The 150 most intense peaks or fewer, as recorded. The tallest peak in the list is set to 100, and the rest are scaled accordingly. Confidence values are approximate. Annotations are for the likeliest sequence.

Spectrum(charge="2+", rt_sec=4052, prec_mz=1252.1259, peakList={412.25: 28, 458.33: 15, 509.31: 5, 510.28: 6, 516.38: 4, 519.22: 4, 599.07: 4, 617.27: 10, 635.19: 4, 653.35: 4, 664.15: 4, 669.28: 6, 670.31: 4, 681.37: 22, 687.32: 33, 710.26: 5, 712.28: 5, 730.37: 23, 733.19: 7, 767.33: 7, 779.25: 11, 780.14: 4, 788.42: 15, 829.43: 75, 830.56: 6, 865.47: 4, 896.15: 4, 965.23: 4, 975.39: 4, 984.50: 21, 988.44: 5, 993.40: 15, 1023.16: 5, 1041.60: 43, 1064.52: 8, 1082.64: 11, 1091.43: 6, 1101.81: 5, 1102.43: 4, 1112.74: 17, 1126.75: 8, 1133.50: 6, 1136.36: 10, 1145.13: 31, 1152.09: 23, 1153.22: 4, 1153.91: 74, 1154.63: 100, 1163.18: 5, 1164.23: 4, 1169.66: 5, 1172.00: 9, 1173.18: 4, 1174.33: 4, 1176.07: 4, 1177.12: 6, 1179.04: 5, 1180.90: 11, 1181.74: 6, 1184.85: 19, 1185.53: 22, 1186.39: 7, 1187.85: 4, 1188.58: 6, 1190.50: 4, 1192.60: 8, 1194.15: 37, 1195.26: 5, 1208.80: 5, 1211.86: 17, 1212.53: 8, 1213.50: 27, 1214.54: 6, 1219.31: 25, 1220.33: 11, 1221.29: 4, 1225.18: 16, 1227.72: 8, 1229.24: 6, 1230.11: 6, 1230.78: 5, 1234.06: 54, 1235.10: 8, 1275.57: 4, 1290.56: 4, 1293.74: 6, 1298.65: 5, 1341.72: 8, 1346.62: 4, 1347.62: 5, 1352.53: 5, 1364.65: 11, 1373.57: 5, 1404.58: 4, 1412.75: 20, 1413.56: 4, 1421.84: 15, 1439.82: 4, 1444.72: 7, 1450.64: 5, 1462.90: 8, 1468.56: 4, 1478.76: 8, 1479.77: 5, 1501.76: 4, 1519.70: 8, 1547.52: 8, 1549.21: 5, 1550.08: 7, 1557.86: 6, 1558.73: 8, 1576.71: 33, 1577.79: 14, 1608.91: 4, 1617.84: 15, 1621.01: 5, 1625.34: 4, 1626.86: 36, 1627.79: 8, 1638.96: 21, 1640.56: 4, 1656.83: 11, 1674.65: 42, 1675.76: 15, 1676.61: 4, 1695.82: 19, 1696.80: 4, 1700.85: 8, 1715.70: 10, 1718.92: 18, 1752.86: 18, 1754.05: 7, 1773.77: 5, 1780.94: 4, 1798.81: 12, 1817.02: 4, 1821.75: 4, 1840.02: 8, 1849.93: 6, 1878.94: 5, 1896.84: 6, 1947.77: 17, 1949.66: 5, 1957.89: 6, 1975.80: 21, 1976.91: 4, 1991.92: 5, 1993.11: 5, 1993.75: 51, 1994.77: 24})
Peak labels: b(2)-H3PO4 (412.25), b(3)-H3PO4 (509.31), b(2) (510.28), y(5) (519.22), b(5)-H3PO4 (653.35), b(4) (664.15), y(7)-H2O (669.28), y(7) (687.32), b(6)-H3PO4 (710.26), b(5)-H2O (733.19), b(7)-H3PO4 (767.33), y(8) (788.42), b(7) (865.47), y(10) (984.50), b(9)-H3PO4 (993.40), y(11) (1041.60), b(10)-H3PO4 (1064.52), b(9) (1091.43), y(12) (1112.74), b(11)-H3PO4 (1192.60), y(13) (1213.50), y(13) isotope (1214.54), b(11) (1290.56), b(12)-H3PO4 (1293.74), y(14) (1341.72), b(13)-H3PO4 (1364.65), b(12)-H2O (1373.57), y(15) (1412.75), y(15) isotope (1413.56), b(14)-H3PO4 (1421.84), b(13)-H2O (1444.72), b(14)-H2O (1501.76), b(14) (1519.70), b(16)-H3PO4 (1617.84), y(17) (1638.96), y(18) (1695.82), y(18) isotope (1696.80), b(16) (1715.70), b(17)-H3PO4 (1718.92), y(19) (1752.86), y(19) isotope (1754.05), b(17)-H2O (1798.81), b(17) (1817.02), y(20) (1840.02), y(21)-H2O (1878.94), y(22) (1993.75), y(22) isotope (1994.77)
Candidates, best first:
- (+229.16)-LS(+79.97)PGSGGPEAQTAGPVTPASISGR, probability 99%
Chemical formula: C100[13C]4H173N29[15N]O39P | Calculated mass: 2502.2318 Da | Precursor mass error: +2.2 ppm | Cleavages seen: 14 of 23 | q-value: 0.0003 | From protein: Pericentrin (PCNT, O95613) | Organism: Homo sapiens | Observed mass: 2502.237 Da | Residues whose order the peaks leave open: L1-S2, P3-G4, P8-E9, P15-V16, P18-A19, S20-R24

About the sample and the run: The sample material stems from Homo sapiens. Sample details: strain: HEK293T; material: cells; extract: phosphopeptide enrichment (Fe-NTA); fraction: 5. Enzyme used for proteolysis: trypsin. Instrument = Orbitrap Fusion Lumos; fragmentation = CID. Fragment masses are of low resolution, good to about 0.5 m/z.